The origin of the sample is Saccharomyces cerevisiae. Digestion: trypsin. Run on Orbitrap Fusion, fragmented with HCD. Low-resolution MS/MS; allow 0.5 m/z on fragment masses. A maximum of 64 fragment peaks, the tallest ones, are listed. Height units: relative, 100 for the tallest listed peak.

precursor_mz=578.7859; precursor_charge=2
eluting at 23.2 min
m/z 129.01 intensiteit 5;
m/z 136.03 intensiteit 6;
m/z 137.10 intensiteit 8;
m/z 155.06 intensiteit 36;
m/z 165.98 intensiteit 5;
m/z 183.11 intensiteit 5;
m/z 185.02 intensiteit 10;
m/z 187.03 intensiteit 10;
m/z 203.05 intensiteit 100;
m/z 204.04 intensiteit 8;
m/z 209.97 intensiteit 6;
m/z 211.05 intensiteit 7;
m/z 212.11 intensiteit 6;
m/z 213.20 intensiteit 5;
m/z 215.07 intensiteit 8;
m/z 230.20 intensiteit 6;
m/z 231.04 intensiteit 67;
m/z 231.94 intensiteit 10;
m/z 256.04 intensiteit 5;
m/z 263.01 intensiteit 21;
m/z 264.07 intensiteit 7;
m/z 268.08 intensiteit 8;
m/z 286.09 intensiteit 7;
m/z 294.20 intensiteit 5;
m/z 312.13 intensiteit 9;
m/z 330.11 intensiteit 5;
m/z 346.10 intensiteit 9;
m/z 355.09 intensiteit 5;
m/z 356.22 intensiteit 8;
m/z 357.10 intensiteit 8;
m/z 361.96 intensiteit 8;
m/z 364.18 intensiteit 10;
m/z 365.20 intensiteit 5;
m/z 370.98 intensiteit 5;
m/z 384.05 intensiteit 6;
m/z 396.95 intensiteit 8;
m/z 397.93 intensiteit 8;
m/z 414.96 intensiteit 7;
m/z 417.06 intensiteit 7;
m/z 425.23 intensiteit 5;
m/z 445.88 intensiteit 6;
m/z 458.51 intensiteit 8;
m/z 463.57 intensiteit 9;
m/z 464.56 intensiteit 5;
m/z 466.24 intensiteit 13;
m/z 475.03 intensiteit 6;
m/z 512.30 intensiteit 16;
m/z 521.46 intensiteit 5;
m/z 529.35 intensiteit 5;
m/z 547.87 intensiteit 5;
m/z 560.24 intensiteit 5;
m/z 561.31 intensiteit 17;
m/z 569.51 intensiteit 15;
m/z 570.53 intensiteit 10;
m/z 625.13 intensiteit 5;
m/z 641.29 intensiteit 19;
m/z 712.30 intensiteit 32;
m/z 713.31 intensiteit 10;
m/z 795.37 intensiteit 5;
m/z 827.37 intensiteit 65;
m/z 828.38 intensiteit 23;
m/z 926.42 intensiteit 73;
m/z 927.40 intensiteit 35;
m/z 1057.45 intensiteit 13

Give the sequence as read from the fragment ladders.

Charge 2+ and m/z 578.7859 put the neutral mass of the precursor at 1155.557 Da.

y ions: C-terminus first, starting mass water plus a proton (19.018):
y ion 185.02: +166.00 = an unread stretch
y ion 256.04: +71.02 = A
y ion 384.05: +128.01 = K/Q
y ion 512.30: +128.25 = K/Q
y ion 641.29: +128.99 = E
y ion 712.30: +71.01 = A
y ion 827.37: +115.07 = D
y ion 926.42: +99.05 = V
y ion 1057.45: +131.03 = M
Spacing between the final y ion and MH+: 99.11 = V

b ladder, starting at 1.007 for a proton, read from the N-terminus:
b2 231.04: +230.03 = a gap that fits D + D, or E + T, or M + V (order open)
b3 330.11: +99.07 = V

What the steps support is VMVDAE(K/Q)(K/Q)A<gap 166.00>; they leave the rest open.

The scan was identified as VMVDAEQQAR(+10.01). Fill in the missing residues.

Gap 166.00 -> R(+10.01) (166.109)
The whole peptide comes to 1155.558 Da, against 1155.557 measured.

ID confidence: 0.99
Interpreted peaks: a2+ = 203.05; y8+ = 926.42; b2+ = 231.04; y7+ = 827.37; y8+ 13C = 927.40; y6+ = 712.30; y7+ 13C = 828.38; y5+ = 641.29; y4+ = 512.30; p-H2O++ = 569.51; y9+ = 1057.45; y1+ = 185.02; y6+ 13C = 713.31; b3-H2O+ = 312.13; y8++ = 463.57; y3+ = 384.05; y9++ = 529.35; b3+ = 330.11; y2+ = 256.04